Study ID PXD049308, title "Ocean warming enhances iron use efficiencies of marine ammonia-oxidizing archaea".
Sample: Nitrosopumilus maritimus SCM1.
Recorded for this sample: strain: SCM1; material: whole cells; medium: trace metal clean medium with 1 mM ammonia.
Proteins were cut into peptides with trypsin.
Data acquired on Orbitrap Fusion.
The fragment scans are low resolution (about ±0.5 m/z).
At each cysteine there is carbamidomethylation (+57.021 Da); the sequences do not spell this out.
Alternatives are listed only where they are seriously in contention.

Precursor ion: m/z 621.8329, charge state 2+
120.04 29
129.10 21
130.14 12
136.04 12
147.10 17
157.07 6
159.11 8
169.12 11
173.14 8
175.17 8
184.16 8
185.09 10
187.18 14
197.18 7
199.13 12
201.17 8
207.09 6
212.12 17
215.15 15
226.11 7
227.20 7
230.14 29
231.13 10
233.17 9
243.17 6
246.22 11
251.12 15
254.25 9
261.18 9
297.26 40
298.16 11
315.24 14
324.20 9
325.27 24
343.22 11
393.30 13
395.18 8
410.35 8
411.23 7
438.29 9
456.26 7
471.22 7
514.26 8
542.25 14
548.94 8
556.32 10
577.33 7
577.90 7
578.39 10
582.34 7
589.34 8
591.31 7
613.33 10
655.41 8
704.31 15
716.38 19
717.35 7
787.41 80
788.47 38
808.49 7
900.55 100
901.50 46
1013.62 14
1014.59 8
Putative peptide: AGTILACYFVK
Confidence: 0.99
Mods: only the fixed ones
Precursor mass error: +2.7 ppm
Protein: Dual specificity protein phosphatase (Nmar_1760, A9A3V6)
Residues: 120-130
Precursor neutral mass: 1241.651 Da
Residues the ladder does not order: A1-G2
Annotated peaks:
m/z 120.04: imm F
m/z 129.10: b(2)+
m/z 136.04: imm Y
m/z 147.10: y(1)+
m/z 212.12: b(3)-H2O+
m/z 230.14: b(3)+
m/z 246.22: y(2)+
m/z 315.24: a(4)+
m/z 325.27: b(4)-H2O+
m/z 343.22: b(4)+
m/z 393.30: y(3)+
m/z 438.29: b(5)-H2O+
m/z 456.26: b(5)+
m/z 556.32: y(4)+
m/z 577.33: y(10)-H2O++
m/z 716.38: y(5)+
m/z 717.35: y(5)+ isotope
m/z 787.41: y(6)+
m/z 788.47: y(6)+ isotope
m/z 900.55: y(7)+
m/z 901.50: y(7)+ isotope
m/z 1013.62: y(8)+
m/z 1014.59: y(8)+ isotope